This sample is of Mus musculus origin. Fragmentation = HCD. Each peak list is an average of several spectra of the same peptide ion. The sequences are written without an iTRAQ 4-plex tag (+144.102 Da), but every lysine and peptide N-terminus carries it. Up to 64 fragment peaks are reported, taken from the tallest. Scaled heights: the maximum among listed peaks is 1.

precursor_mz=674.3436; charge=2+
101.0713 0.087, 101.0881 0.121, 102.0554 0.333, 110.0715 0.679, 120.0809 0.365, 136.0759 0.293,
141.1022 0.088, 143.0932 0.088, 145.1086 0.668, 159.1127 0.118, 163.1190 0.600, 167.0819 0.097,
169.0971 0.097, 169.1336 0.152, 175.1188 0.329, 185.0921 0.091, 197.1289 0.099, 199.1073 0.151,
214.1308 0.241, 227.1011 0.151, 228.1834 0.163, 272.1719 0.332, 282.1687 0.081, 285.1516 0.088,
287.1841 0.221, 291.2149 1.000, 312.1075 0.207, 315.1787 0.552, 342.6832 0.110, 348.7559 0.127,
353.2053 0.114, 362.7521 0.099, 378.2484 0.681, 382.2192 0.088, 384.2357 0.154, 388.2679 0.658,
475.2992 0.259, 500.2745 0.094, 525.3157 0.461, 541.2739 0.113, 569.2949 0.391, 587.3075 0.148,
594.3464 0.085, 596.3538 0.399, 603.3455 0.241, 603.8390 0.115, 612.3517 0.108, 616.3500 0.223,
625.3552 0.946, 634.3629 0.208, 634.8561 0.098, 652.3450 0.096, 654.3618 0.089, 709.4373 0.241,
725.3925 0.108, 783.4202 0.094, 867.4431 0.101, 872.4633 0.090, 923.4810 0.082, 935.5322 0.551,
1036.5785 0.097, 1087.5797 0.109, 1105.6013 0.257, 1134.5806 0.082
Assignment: S[Phospho]TPELAFSK
P(correct): 0.99
Mods: phosphorylation on S1 | Formula: C52[13C]6H95N12[15N]2O20P | Monoisotopic mass: 1346.6727 Da | Share of listed intensity explained: 45% | Backbone bonds with an ion: 7 of 8 | Order not shown by the fragments: P3-E4
Marked peaks:
101.0713 0.087 (n/a), 101.0881 0.121 (n/a), 102.0554 0.333 (immonium E), 110.0715 0.679 (n/a), 120.0809 0.365 (immonium F), 136.0759 0.293 (n/a),
141.1022 0.088 (n/a), 143.0932 0.088 (n/a), 145.1086 0.668 (intact tag), 159.1127 0.118 (n/a), 163.1190 0.600 (n/a), 167.0819 0.097 (n/a),
169.0971 0.097 (n/a), 169.1336 0.152 (n/a), 175.1188 0.329 (n/a), 185.0921 0.091 (n/a), 197.1289 0.099 (n/a), 199.1073 0.151 (n/a),
214.1308 0.241 (n/a), 227.1011 0.151 (n/a), 228.1834 0.163 (n/a), 272.1719 0.332 (n/a), 282.1687 0.081 (n/a), 285.1516 0.088 (n/a),
287.1841 0.221 (n/a), 291.2149 1.000 (y1+), 312.1075 0.207 (b1+), 315.1787 0.552 (b2-H3PO4+), 342.6832 0.110 (n/a), 348.7559 0.127 (n/a),
353.2053 0.114 (n/a), 362.7521 0.099 (n/a), 378.2484 0.681 (y2+), 382.2192 0.088 (n/a), 384.2357 0.154 (n/a), 388.2679 0.658 (n/a),
475.2992 0.259 (n/a), 500.2745 0.094 (n/a), 525.3157 0.461 (y3+), 541.2739 0.113 (b4-H3PO4+), 569.2949 0.391 (n/a), 587.3075 0.148 (n/a),
594.3464 0.085 (n/a), 596.3538 0.399 (y4+), 603.3455 0.241 (n/a), 603.8390 0.115 (n/a), 612.3517 0.108 (n/a), 616.3500 0.223 (n/a),
625.3552 0.946 (precursor-H3PO4++), 634.3629 0.208 (n/a), 634.8561 0.098 (n/a), 652.3450 0.096 (n/a), 654.3618 0.089 (b5-H3PO4+), 709.4373 0.241 (y5+),
725.3925 0.108 (b6-H3PO4+), 783.4202 0.094 (n/a), 867.4431 0.101 (n/a), 872.4633 0.090 (b7-H3PO4+), 923.4810 0.082 (n/a), 935.5322 0.551 (y7+),
1036.5785 0.097 (y8+), 1087.5797 0.109 (n/a), 1105.6013 0.257 (n/a), 1134.5806 0.082 (n/a)